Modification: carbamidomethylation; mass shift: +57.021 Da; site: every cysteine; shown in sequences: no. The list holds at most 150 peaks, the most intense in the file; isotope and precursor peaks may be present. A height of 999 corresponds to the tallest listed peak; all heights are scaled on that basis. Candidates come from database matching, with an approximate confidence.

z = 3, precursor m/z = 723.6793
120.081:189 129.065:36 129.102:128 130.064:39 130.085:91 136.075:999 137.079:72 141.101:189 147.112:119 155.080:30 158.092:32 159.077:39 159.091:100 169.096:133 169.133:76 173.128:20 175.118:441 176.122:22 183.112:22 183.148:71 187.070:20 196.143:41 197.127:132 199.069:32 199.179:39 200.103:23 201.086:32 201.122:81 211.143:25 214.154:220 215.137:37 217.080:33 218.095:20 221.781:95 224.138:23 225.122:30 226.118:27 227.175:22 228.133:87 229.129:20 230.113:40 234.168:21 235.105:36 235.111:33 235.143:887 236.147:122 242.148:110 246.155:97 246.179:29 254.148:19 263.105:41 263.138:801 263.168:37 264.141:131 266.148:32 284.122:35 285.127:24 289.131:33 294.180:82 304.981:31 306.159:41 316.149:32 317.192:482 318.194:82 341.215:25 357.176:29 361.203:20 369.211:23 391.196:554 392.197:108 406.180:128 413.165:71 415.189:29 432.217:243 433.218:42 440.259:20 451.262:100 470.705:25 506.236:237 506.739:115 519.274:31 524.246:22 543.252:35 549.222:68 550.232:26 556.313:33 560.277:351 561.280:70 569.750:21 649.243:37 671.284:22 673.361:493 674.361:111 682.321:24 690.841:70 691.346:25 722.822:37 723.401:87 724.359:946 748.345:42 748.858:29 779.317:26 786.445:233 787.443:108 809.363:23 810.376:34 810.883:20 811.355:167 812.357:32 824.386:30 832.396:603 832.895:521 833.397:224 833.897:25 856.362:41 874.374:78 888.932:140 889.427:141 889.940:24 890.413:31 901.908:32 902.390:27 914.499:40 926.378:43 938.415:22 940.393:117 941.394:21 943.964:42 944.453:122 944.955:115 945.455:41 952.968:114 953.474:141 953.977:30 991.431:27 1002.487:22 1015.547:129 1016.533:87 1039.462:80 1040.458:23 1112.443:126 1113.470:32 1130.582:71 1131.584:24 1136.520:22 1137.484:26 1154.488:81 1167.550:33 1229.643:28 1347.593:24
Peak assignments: y1+ at 175.118; y2+ at 246.155; y3+ at 317.192; y4+ at 432.217; y5+ at 560.277; y6+ at 673.361; y7+ at 786.445; y8+ at 914.499; y9+ at 1015.547; y10+ at 1130.582; y11+ at 1229.643; b2+ at 263.138; b3+ at 391.196; b7+ at 811.355; b8+ at 940.393; b9+ at 1039.462; b10+ at 1154.488; y1-NH3+ at 158.092; y2-NH3+ at 229.129; y4-NH3+ at 415.189; y5-NH3+ at 543.252; a2+ at 235.143; int. PA-CO at 141.101; int. DA-CO at 159.077; int. PA at 169.096; int. LP-CO at 183.148; int. DA at 187.070; int. DT-H2O at 199.069; int. LL-CO at 199.179; int. LP at 211.143; int. QL-CO at 214.154; int. DT at 217.080; int. LL at 227.175; int. VQ at 228.133; int. TQ at 230.113; int. QL at 242.148; int. VDT at 316.149; int. VQL at 341.215; int. LQD at 357.176; immonium Y at 136.075; immonium Y iso1 at 137.079; y1+ iso1 at 176.122; a2+ iso1 at 236.147; b2+ iso1 at 264.141; y3+ iso1 at 318.194; b3+ iso1 at 392.197; y4+ iso1 at 433.218; y5+ iso1 at 561.280; y6+ iso1 at 674.361; y7+ iso1 at 787.443; b7+ iso1 at 812.357; b8+ iso1 at 941.394; b9+ iso1 at 1040.458; y10+ iso1 at 1131.584
Suggested sequence: YVQLPADEVDTQLLQDAAR with an aluminium ion in place of three protons (+23.958 Da); the site is not settled
Est. probability: 90%
Organism: Mus musculus; Observed mass: 2168.016 Da

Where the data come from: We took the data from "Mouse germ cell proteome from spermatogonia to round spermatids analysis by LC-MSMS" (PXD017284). Sample species: Mus musculus. Proteomic profiling of mouse male germ cells isolated at nine sub-stages of spermatogenesis, from spermatogonia through meiosis to round spermatids. Each sample's peptides were split into five high-pH fractions and each fraction was analysed three times. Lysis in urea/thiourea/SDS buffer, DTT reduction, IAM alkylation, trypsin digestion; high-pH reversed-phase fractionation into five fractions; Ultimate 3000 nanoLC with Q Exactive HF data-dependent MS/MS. Experimental condition: material: male germ cells; fraction: fraction 1. The digestion used trypsin. Run on Q Exactive HF, fragmented with HCD.